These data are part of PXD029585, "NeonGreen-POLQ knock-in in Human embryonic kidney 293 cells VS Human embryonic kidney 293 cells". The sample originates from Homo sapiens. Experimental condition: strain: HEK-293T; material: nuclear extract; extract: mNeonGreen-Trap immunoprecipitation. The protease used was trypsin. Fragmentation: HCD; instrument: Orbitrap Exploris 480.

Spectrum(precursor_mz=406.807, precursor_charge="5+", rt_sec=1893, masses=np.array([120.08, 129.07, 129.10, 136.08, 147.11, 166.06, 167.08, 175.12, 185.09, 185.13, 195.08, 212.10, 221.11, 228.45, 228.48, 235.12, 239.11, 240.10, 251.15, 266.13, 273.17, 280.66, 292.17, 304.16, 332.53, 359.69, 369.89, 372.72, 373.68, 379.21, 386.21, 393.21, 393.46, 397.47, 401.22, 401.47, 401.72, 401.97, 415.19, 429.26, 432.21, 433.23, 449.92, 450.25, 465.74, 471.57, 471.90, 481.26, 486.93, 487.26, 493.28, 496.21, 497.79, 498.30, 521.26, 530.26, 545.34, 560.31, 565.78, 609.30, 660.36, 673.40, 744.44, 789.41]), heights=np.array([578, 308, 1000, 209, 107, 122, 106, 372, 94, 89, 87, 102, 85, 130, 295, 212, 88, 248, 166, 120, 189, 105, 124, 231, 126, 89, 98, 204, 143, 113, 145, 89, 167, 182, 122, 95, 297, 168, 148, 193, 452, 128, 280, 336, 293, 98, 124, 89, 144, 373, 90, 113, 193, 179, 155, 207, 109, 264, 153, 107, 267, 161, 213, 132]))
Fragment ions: 147.11: y(1)+ | 545.34: y(4)+ | 273.17: y(4)++ | 660.36: y(5)+ | 789.41: y(6)+ | 471.57: y(11)+++ | 292.17: b(2)+ | 129.10: y(1)-H2O+ | 120.08: immonium F | 136.08: immonium Y
Potential peptides:
1) KYQTPPHQNFEDLERK 0.90
Modifications: none
Backbone bonds with an ion: 6 of 15